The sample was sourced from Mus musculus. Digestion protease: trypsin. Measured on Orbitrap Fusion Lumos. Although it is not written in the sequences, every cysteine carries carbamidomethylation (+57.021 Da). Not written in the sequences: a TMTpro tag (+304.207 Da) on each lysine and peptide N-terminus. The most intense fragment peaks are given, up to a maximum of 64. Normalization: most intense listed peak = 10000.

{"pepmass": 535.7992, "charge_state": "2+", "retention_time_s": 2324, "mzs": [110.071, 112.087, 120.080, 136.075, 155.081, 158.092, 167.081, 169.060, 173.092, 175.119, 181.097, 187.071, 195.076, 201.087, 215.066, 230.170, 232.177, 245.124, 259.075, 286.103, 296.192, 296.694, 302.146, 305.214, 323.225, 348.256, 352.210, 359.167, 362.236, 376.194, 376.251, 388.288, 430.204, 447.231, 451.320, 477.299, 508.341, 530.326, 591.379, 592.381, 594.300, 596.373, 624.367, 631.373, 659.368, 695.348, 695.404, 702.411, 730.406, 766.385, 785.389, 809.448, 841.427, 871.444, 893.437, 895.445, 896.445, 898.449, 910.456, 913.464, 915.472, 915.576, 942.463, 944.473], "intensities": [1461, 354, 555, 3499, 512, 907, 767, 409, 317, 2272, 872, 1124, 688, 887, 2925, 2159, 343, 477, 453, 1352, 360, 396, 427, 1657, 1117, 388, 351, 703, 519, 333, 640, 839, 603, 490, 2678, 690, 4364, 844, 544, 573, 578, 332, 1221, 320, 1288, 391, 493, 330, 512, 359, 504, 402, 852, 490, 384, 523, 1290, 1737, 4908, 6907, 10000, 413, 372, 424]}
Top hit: ATFAGGSR
Assignment confidence: very high, 99%
Mods: only the fixed ones | Calculated mass: 1069.5841 Da | Mass error: -0.2 ppm | Intensity explained: 18% | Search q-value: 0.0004 | Neutral mass: 1069.584 Da | Order not shown by the fragments: none
Peak identities:
  112.087 imm R-NH3
  120.080 imm F
  158.092 y1-NH3
  175.119 y1
  245.124 y2-NH3
  302.146 y3-NH3
  305.214 intact tag
  348.256 a1
  359.167 y4-NH3
  376.194 y4
  376.251 b1
  430.204 y5-NH3
  447.231 y5
  477.299 b2
  594.300 y6
  596.373 a3
  624.367 b3
  695.348 y7
  695.404 b4
  809.448 b6